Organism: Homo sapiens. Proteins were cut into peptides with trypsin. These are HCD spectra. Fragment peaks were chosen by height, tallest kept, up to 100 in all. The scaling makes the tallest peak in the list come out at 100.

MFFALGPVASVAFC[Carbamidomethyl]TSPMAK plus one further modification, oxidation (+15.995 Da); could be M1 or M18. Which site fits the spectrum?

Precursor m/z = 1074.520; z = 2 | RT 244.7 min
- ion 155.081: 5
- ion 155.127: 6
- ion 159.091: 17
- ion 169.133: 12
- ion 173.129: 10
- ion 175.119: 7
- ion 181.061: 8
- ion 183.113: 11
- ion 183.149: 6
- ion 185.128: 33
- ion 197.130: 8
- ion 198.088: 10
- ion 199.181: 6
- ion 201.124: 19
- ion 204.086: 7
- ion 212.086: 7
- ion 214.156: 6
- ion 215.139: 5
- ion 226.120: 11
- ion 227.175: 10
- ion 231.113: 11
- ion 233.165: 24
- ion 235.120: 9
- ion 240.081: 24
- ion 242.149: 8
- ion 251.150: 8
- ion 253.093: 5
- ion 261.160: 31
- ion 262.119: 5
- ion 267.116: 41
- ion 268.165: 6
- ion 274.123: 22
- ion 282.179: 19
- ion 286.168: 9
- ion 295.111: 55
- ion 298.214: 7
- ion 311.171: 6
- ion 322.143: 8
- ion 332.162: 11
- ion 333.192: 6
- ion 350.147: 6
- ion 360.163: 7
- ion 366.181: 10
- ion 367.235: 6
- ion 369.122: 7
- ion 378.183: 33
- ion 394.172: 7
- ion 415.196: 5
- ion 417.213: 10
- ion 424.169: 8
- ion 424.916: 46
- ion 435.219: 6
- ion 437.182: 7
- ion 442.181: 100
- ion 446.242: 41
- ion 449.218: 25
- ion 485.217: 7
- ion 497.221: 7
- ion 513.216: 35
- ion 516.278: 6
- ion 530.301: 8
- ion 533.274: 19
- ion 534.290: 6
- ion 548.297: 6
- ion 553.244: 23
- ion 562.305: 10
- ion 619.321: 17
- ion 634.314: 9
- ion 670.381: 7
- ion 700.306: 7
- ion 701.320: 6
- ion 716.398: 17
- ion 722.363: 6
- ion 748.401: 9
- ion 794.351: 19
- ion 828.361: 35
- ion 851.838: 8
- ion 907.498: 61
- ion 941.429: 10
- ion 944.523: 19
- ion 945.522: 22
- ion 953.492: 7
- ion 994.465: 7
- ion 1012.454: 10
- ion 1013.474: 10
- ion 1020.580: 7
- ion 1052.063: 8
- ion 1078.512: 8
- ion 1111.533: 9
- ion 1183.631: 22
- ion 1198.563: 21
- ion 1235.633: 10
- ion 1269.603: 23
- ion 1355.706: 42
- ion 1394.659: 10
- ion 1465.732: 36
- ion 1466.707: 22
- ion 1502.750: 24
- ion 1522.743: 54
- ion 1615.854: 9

So it is M1: M[Oxidation]FFALGPVASVAFC[Carbamidomethyl]TSPMAK. The observation of b2 at 295.111, b3 at 442.181 and y15 at 1522.743 is consistent with M1 and inconsistent with M18.

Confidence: firm, 99%
Assignments:
446.242,y4
533.274,y5
634.314,y6
794.351,y7
941.429,y8
1012.454,y9
1111.533,y10
1198.563,y11
1269.603,y12
1465.732,y14
1522.743,y15
295.111,b2
442.181,b3
513.216,b4
201.124,y2-NH3
332.162,y3-NH3
994.465,y9-H2O
231.113,b2-CH4SO
378.183,b3-CH4SO
424.169,b3-H2O
449.218,b4-CH4SO
562.305,b5-CH4SO
619.321,b6-CH4SO
267.116,a2
242.149,int. ALG
268.165,int. LGP
366.181,int. FFA
367.235,int. LGPV